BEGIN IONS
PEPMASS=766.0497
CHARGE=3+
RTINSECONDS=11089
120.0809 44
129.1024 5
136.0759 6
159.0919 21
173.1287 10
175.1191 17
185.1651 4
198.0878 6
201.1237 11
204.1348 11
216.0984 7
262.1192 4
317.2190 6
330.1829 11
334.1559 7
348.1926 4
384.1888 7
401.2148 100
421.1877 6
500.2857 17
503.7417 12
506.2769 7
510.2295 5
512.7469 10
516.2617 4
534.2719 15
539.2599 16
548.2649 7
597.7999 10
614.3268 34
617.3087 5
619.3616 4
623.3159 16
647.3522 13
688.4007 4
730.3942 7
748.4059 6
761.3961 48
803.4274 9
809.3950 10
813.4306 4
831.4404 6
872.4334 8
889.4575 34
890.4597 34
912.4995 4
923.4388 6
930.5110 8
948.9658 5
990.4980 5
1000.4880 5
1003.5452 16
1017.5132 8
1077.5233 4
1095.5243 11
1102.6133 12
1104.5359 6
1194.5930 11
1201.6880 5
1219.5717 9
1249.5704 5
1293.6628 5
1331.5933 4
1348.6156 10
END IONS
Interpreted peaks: {"175.12": "y1 +R", "401.21": "y3 +PE", "500.29": "y4 +V", "614.33": "y5 +N", "761.40": "y6 +F", "889.46": "y7 +Q", "1017.51": "y8 +Q", "1104.54": "y9 +S", "1219.57": "y10 +D", "1348.62": "y11 +E", "201.12": "b2 +LS", "348.19": "b3 +F", "534.27": "b4 +W", "647.35": "b5 +L", "748.41": "b6 +T", "384.19": "y3-NH3", "872.43": "y7-NH3", "1000.49": "y8-NH3", "1331.59": "y11-NH3", "330.18": "b3-H2O", "516.26": "b4-H2O", "730.39": "b6-H2O", "831.44": "b7-H2O", "930.51": "b8-H2O", "173.13": "a2", "506.28": "a4", "619.36": "a5", "198.09": "int. SQ-H2O", "216.10": "int. SQ", "262.12": "int. FN", "334.16": "int. FW", "421.19": "int. SFW", "120.08": "imm(F)", "159.09": "imm(W)", "890.46": "y7 isotope"}
Candidate: LSFWLTTVEDSQQFNVPER
Certainty: secure
Formula: C104H154N26O33; Monoisotopic mass: 2295.1172 Da; Precursor mass error: +4.4 ppm; Intensity explained: 70%; Bond coverage: 15 of 18; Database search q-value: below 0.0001; Observed mass: 2295.127 Da; Order not fixed by the main ion series: L1-S2, T7-V8, P17-E18

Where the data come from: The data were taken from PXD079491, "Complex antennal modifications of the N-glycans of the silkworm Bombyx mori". Taxon: Bombyx mori. Silkworm proteins, HILIC-enriched and trypsin-digested in solution (or gel bands in-gel digested), run on an Ultimate 3000 nano-HPLC with PepMap precolumn and a Q Exactive HF by LC-MS/MS. The protease here was trypsin. Note that the data were acquired on Q Exactive HF with HCD fragmentation.